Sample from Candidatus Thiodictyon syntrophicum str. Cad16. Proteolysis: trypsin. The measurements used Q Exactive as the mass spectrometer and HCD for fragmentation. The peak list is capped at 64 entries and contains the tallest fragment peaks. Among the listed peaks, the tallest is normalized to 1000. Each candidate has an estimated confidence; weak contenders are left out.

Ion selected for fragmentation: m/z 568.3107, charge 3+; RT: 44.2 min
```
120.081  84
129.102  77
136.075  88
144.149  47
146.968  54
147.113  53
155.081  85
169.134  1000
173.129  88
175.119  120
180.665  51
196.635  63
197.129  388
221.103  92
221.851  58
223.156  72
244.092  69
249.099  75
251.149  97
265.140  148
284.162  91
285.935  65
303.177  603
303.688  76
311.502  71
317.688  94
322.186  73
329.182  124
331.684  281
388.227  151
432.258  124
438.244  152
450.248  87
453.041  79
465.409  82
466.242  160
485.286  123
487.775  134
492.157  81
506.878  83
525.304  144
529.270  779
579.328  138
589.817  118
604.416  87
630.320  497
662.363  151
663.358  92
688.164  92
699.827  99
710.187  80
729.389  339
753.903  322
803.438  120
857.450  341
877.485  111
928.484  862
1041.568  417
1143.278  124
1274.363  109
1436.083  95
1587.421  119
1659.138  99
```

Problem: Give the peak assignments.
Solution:
175.119: y1 +R
303.177: y2 +Q
529.270: y4 +PE
265.140: y4 2+
630.320: y5 +T
729.389: y6 +V
857.450: y7 +Q
928.484: y8 +A
1041.568: y9 +L
589.817: y10 2+ +H
753.903: y13 2+ +SLQ
803.438: y14 2+ +V
197.129: b2 +PV
284.162: b3 +S
525.304: b5 +LQ
662.363: b6 +H
331.684: b6 2+
388.227: b7 2+ +L
487.775: b9 2+ +AQ
169.134: a2
223.156: internal-HL-CO
251.149: internal-HL
322.186: internal-HLA
329.182: internal-SLQ
450.248: internal-QHLA
466.242: internal-SLQH

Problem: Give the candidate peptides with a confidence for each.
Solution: PVSLQHLAQVTPEQR
Assignment confidence: secure